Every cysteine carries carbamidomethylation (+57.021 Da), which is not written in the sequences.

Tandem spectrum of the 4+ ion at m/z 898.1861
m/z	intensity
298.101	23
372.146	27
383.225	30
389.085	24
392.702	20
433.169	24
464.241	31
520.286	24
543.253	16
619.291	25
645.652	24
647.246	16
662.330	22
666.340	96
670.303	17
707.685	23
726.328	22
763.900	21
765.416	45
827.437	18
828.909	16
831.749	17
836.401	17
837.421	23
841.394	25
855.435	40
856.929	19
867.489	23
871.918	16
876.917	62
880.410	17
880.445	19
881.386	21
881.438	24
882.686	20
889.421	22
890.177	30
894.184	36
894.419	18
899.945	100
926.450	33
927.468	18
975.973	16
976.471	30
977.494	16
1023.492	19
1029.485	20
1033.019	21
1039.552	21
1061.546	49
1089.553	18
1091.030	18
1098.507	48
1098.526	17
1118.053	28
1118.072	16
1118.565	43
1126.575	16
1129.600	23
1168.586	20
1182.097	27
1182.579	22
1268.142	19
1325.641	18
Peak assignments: b7^2+ at 392.702, y4 at 464.241, b10^2+ at 520.286, y6 at 666.340, b20^3+ at 707.685, y14-18^2+ at 726.328, y7 at 765.416, a8 at 827.437, b8-18 at 837.421, b8 at 855.435, b16^2+ at 876.917, y8 at 880.445, b17^2+ at 926.450, b18^2+ at 975.973, b18^2+ M+1 at 976.471, b10 at 1039.552, b21^2+ at 1089.553, y10 at 1098.507, b22^2+ at 1118.053, b22^2+ M+1 at 1118.565, b11 at 1126.575, b23^2+ at 1182.097
Plausible peptides: {"TERPVNSAALSPNYDHVVLGGGQEAM[+15.9949]DVTTTSTR": "fairly confident, 90%"}
Mods: oxidation on M26
Calculated mass: 3588.7115 Da
Precursor error: +1.1 ppm
Order not fixed by the main ion series: T1-S7, A9-L10, P12-H16, L19-G20, A25-M26, T31-R34

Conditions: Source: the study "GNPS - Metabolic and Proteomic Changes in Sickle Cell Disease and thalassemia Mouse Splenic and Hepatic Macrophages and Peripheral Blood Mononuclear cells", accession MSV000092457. Source organism: Mus musculus. The sample: material: spleen macrophages; health: beta-thalassemia; genotype: Hbbth3/+ (heterozygous beta1/beta2 globin deletion). Proteolysis was carried out with trypsin. Source instrument: timsTOF Pro 2.